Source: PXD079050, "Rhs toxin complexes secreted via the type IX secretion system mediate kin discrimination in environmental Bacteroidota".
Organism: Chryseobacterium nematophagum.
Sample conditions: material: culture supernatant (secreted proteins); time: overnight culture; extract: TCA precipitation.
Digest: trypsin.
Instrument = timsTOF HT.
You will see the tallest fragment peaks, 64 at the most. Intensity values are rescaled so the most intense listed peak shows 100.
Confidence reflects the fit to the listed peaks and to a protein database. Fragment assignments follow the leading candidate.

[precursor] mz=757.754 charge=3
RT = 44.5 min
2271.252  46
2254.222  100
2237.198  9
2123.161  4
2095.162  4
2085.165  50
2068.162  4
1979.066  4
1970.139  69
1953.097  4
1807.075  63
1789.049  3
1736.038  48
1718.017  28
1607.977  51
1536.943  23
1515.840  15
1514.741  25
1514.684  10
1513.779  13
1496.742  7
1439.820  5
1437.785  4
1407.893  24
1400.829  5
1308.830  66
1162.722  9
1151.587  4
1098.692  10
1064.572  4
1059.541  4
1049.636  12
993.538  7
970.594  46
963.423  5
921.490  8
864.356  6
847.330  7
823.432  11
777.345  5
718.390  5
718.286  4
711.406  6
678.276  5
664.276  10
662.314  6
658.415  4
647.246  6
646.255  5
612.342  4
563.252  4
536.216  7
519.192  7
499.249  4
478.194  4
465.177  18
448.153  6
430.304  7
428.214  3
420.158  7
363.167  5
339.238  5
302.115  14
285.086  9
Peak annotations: 1970.139 -> y18, 1308.830 -> y12, 1807.075 -> y17, 1607.977 -> y15, 2085.165 -> y19, 1736.038 -> y16, 2271.252 -> p, 970.594 -> y9, 1718.017 -> y16-H2O, 1407.893 -> y13, 1536.943 -> y14, 465.177 -> b3, 302.115 -> b2, 664.276 -> b5, 1098.692 -> y10, 430.304 -> y4, 536.216 -> b4, 847.330 -> b7-NH3, 864.356 -> b7, 647.246 -> b5-NH3, 339.238 -> internal PLK, 363.167 -> internal YAQ, 963.423 -> b8, 1953.097 -> y18-NH3, 718.286 -> b6-NH3, 478.194 -> internal DYAQ, 658.415 -> y6, 428.214 -> internal QAEV, 1789.049 -> y17-H2O
Best hit: WDYAQAEVPLKPSKLDAVIK, 99%
Mods: none
Molecular formula: C106H167N25O30
Matched intensity: 65%
Cleavages seen: 12 of 19
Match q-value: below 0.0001
Protein: DUF2911 domain-containing protein (D1632_09530, A0A3M7LCW6)
Organism: Chryseobacterium nematophagum
Order not shown by the fragments: P9-L10, P12-K14, L15-D16, A17-K20